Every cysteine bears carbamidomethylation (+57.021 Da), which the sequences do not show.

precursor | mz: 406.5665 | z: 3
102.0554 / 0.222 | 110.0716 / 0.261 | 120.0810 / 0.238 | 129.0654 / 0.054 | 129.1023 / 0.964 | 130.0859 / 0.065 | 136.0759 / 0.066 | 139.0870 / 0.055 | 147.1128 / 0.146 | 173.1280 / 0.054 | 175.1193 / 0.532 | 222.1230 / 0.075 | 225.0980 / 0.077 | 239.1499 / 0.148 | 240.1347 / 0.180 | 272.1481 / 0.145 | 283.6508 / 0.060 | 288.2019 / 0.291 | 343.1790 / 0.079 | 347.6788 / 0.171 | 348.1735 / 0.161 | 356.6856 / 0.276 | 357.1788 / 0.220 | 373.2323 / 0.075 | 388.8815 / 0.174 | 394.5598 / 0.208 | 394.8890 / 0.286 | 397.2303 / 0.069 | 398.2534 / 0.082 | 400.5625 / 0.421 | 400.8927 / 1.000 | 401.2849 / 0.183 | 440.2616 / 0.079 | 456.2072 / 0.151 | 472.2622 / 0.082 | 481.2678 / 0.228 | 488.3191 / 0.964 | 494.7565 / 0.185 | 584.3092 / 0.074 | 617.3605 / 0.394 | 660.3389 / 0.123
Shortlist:
  QKTDKESLLR	confident
PTMs: none
Molecular formula: C51H92N16O18
Bond coverage: 7 of 9
Stretches of unproven order: Q1-K2, T3-D4
Interpreted peaks: y1 = 175.1193, y2 = 288.2019, y3 = 401.2849, y4 = 488.3191, y5 = 617.3605, y6(2+) = 373.2323, y8(2+) = 481.2678, y8-18(2+) = 472.2622, b2-18 = 239.1499, b2-17 = 240.1347, b2-18(2+) = 120.0810, b4-17 = 456.2072, b5-17 = 584.3092, b6-18(2+) = 356.6856, b6-17(2+) = 357.1788, precursor-18(3+) = 400.5625, precursor-17(3+) = 400.8927, E immonium = 102.0554

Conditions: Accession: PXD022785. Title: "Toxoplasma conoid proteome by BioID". The sample was taken from Toxoplasma gondii RH. Protease used: trypsin. Which instrument? Q Exactive.